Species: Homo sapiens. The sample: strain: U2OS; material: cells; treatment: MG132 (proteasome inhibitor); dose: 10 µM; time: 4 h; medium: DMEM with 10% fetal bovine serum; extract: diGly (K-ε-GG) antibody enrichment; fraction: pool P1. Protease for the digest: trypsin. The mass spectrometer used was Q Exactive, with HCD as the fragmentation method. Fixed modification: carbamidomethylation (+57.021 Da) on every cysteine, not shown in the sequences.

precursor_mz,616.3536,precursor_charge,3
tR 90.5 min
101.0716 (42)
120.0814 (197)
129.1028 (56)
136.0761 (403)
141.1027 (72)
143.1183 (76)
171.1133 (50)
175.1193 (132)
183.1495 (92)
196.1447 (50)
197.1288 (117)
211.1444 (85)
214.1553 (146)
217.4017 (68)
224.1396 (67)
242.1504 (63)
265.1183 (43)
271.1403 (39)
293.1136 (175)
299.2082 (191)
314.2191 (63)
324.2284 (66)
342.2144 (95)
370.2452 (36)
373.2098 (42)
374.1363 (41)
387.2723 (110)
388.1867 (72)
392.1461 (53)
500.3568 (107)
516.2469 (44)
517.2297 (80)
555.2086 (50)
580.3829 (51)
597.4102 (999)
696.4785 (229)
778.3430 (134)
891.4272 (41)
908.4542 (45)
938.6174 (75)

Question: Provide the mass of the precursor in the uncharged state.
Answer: Subtract 1.00728 from the m/z and multiply the result by 3: 1846.039 Da.

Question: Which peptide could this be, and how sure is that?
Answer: QLYEFDIK[+114.0429]VPLLVR
How sure: 99%
Alternative assignments: none

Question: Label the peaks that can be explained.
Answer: y5 597.4102 | immonium Y 136.0761 | y6 696.4785 | immonium F 120.0814 | y5^2+ 299.2082 | internal-YE 293.1136 | a2 214.1553 | b6-18 778.3430 | y1 175.1193 | internal-VP 197.1288 | y3 387.2723 | y4 500.3568 | internal-K[+114.0429]V 342.2144 | internal-PL-28 183.1495 | internal-PL 211.1444 | b4-17 517.2297 | y7 938.6174 | b3-17 388.1867 | b2-18 224.1396 | internal-PLL 324.2284 | b2 242.1504 | internal-K[+114.0429]V-28 314.2191 | internal-EFD 392.1461 | y5-17 580.3829 | internal-YEFD 555.2086 | b4-18 516.2469 | internal-YE-28 265.1183 | a1 101.0716 | b7-18 891.4272 | internal-EFD-18 374.1363 | y3-17 370.2452